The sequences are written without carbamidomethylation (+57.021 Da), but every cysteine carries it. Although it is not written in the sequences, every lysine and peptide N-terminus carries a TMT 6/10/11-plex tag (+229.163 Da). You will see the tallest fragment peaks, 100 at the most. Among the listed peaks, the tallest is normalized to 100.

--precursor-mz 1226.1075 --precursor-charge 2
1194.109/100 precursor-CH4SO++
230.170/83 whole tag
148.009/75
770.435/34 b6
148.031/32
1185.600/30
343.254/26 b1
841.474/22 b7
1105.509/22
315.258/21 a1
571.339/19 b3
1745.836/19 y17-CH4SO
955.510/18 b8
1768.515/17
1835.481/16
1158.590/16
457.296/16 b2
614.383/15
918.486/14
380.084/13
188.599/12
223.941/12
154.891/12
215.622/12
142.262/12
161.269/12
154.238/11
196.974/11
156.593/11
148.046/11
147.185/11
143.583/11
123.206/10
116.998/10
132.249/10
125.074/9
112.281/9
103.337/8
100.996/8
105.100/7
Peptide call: INNAGAANAM(ox)NLCCTALLASR
Probability correct: 0.90
Modified residues: oxidation on M10
Mass error: -1.1 ppm
Matched intensity: 44%
Bond coverage: 6 of 20
Precursor neutral mass: 2450.200 Da

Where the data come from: Digested with trypsin. The spectra were recorded on Orbitrap Fusion Lumos.